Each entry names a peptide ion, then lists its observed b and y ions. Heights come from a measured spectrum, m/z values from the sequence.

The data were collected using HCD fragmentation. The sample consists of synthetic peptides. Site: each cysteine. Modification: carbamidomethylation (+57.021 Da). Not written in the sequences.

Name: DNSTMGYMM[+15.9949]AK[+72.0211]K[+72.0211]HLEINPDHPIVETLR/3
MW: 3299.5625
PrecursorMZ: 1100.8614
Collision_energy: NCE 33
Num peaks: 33
175.119 25 y1
230.077 36 b2
288.203 4 y2
317.109 12 b3
389.251 11 y3
414.253 5 y7++
482.782 8 y8++
518.293 9 y4
588.822 16 y10++
617.362 13 y5
645.844 11 y11++
702.386 4 y12++
730.446 8 y6
766.907 5 y13++
769.282 4 b7
823.449 5 y14++
827.499 100 y7
891.979 21 y15++
964.557 78 y8
992.037 19 y16++
1079.584 10 y9
1092.095 8 y17++
1127.613 23 y18++
1176.637 57 y10
1201.131 8 y19++
1266.651 7 y20++
1290.680 29 y11
1376.693 13 y22++
1403.764 15 y12
1442.214 7 y23++
1532.807 18 y13
1645.891 11 y14
1782.950 12 y15

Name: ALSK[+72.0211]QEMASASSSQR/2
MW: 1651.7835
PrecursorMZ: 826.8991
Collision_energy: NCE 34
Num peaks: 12
175.119 96 y1
185.128 12 b2
477.242 12 y4
564.274 30 y5
635.311 24 y6
722.343 85 y7
793.380 79 y8
924.420 81 y9
1053.463 100 y10
1181.521 89 y11
1381.638 17 y12
1468.670 15 y13

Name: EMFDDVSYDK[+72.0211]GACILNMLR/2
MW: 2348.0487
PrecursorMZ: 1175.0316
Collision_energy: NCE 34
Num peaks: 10
175.119 100 y1
261.090 39 b2
288.203 43 y2
408.159 18 b3
419.243 46 y3
533.286 33 y4
638.213 22 b5
646.370 61 y5
759.455 35 y6
1047.544 23 y9

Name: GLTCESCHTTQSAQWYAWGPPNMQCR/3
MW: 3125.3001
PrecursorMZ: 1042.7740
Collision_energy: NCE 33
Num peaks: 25
171.113 2 b2
175.119 9 y1
335.150 6 y2
403.176 6 y6++
451.702 37 y7++
463.208 4 y3
594.249 3 y4
708.292 10 y5
717.293 3 b13++
781.322 4 b14++
805.344 26 y6
874.362 8 b15++
902.397 84 y7
945.355 4 b8
955.893 4 b16++
959.419 100 y8
1046.403 7 b9
1145.498 44 y9
1216.535 36 y10
1275.509 9 b11
1362.541 3 b12
1379.598 19 y11
1433.578 6 b13
1561.637 10 b14
1565.678 5 y12

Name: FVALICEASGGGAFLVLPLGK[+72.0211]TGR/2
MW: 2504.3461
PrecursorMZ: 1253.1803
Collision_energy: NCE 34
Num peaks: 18
175.119 18 y1
232.140 6 y2
247.144 33 b2
318.181 49 b3
333.188 10 y3
431.265 21 b4
590.326 17 y5
800.462 100 y7
801.454 73 y16++
913.547 53 y8
1012.615 20 y9
1125.699 13 y10
1162.556 7 b12
1272.767 13 y11
1457.848 10 y14
1514.869 19 y15
1601.901 15 y16
1672.938 13 y17

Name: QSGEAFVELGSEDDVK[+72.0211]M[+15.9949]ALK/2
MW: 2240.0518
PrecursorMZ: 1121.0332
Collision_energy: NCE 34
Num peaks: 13
147.113 55 y1
216.098 61 b2
260.197 24 y2
273.119 21 b3
331.234 56 y3
402.162 27 b4
473.199 51 b5
478.269 100 y4
678.385 70 y5
777.454 41 y6
1280.604 99 y11
1522.730 46 y13
1563.681 30 b15

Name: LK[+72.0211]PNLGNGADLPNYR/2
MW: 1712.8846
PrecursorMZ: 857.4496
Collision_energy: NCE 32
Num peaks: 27
175.119 14 y1
314.207 66 b2
338.182 4 y2
452.225 4 y3
453.227 1 y8++
469.259 1 b9++
525.303 3 b4
549.278 59 y4
595.302 6 y11++
638.387 4 b5
652.323 3 y12++
662.362 59 y5
695.409 2 b6
700.849 72 y13++
770.394 1 b14++
777.389 16 y6
800.908 7 y14++
848.426 14 y7
905.448 28 y8
937.510 1 b9
1019.490 18 y9
1076.512 66 y10
1165.621 1 b11
1189.596 28 y11
1303.639 13 y12
1400.692 100 y13
1539.780 1 b14

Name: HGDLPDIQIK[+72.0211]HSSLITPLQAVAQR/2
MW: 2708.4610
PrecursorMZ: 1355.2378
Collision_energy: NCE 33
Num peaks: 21
175.119 58 y1
195.088 15 b2
303.178 16 y2
310.115 66 b3
374.215 32 y3
423.199 81 b4
544.320 31 y5
635.278 100 b6
672.379 13 y6
748.362 58 b7
876.421 54 b8
882.516 92 y8
983.563 88 y9
989.505 46 b9
1096.647 30 y10
1189.621 26 b10
1296.763 38 y12
1326.680 33 b11
1383.795 51 y13
1520.854 88 y14
1720.970 32 y15